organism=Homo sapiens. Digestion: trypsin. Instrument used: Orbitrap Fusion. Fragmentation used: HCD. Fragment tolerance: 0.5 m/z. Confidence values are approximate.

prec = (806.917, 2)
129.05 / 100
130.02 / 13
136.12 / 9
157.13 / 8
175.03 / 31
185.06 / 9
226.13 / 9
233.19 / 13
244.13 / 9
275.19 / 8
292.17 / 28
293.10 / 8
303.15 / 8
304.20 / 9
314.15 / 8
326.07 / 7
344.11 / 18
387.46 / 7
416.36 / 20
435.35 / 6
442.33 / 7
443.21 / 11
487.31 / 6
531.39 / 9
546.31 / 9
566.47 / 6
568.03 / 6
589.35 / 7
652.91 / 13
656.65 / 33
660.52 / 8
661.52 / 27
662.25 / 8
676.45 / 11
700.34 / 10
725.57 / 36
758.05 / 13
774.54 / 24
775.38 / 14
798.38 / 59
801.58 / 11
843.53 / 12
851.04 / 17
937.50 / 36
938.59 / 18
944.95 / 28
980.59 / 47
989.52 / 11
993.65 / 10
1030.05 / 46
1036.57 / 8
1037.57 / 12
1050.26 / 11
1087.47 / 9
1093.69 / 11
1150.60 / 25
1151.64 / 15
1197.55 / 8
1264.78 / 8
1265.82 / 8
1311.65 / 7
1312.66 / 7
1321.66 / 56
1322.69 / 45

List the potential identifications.
- YKGNGGVYGWDLKR: 0.99

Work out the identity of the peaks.
y1	175.03
y2	303.15
y3	416.36
y4	531.39
y6	774.54
y7	937.50
y8	1036.57
y9	1093.69
y10	1150.60
y11	1264.78
y12	1321.66
y12++	661.52
y13++	725.57
b2	292.17
b7	676.45
b11	1197.55
y1-H2O	157.13
y5-NH3	700.34
b2-NH3	275.19
a4	435.35
parent-H2O++	798.38
y6 isotope	775.38
y7 isotope	938.59
y10 isotope	1151.64
y11 isotope	1265.82
y12 isotope	1322.69

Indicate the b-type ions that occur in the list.
b2, b7 and b11.

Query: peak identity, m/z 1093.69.
mz=1093.69; ion=y9; description=the last 9 residues (GVYGWDLKR), charge 1+